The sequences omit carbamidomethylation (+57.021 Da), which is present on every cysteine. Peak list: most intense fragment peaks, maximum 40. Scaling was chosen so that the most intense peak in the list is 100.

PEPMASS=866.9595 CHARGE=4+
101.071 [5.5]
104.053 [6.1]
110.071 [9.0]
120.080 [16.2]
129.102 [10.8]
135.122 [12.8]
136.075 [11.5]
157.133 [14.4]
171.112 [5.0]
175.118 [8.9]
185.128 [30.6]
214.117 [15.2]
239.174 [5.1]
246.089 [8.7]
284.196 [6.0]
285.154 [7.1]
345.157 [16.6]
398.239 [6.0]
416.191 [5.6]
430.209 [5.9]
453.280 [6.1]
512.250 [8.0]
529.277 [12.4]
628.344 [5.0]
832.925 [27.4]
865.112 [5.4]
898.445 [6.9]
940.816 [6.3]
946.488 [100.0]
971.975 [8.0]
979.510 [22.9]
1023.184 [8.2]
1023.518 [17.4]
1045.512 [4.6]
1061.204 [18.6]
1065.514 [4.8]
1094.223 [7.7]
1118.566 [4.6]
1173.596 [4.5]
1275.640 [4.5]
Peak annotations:
imm(Q)	101.071
imm(M)	104.053
imm(H)	110.071
imm(F)	120.080
imm(Y)	136.075
a_2	157.133
internal AV	171.112
y_1	175.118
b_2	185.128
internal VN	214.117
internal NM	246.089
b_3	284.196
internal AVN	285.154
internal VNM	345.157
b_4	398.239
b_5-NH3	512.250
b_5	529.277
b_6	628.344
y_15^2	832.925
y_22^3	865.112
y_16^2	898.445
y_24^3	946.488
y_17^2	971.975
y_25^3	979.510
y_26^3	1023.184
y_26^3 isotope	1023.518
y_18^2	1045.512
y_27^3	1061.204
y_28^3	1094.223
y_11-NH3	1275.640
Possible identities:
1) LAVNMVPFPRLHFFMPGFAPLTSRGSQQYR (90%)
Error: +8.4 ppm
Intensity explained: 86%
Bond coverage: 11 of 29
Neutral mass: 3463.809 Da
Stretches of unproven order: L1-A2, P7-F8, P9-H12, P16-Y29

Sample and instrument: Species: Homo sapiens. Enzymatic digestion was performed using trypsin. Fragmentation technique: HCD.